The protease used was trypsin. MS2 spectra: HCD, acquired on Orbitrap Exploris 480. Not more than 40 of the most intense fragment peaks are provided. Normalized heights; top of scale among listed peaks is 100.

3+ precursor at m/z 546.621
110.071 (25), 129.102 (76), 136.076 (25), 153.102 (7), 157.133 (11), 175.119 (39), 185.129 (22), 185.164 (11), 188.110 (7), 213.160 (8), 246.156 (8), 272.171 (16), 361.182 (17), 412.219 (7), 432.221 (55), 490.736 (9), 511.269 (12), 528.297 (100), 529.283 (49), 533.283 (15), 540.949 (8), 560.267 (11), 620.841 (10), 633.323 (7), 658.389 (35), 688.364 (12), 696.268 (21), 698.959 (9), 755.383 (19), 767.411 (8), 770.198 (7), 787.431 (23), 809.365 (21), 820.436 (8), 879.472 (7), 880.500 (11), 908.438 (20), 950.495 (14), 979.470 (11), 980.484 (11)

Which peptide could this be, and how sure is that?
KTQSDKYELIAGER, 99%

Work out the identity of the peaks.
432.221: y4
175.119: y1
658.389: y6
136.076: imm. Y
787.431: y7
755.383: y13++
361.182: y3
950.495: y8
688.364: b6
560.267: b5
490.736: b8++
540.949: parent-NH3+++

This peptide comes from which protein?
ParB-like partition protein (Amuc_0133, B2ULT3), residues 76 to 89.

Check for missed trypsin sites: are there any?
2 in total, after K1 and K6.

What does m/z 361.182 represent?
Identity of m/z 361.182: y3 - the last 3 residues (GER), charge 1+.